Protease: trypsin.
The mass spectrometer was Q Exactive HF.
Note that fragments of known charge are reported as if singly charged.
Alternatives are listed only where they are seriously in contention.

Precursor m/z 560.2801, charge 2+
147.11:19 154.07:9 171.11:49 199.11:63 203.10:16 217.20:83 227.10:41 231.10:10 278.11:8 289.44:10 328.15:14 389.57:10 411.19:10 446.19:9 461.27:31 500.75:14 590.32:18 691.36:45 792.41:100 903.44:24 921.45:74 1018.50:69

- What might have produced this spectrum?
  TPETTESQVK [99%]

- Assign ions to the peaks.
  792.41: y7 | 921.45: y8 | 1018.50: y9 | 199.11: b2 | 171.11: a2 | 691.36: y6 | 227.10: internal-PE | 461.27: y4 | 903.44: y8-H2O | 147.11: y1 | 590.32: y5 | 203.10: internal-TT | 328.15: b3 | 500.75: y9-H2O++ | 411.19: b4-H2O | 231.10: internal-ET | 446.19: internal-TESQ

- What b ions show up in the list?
  b2 and b3.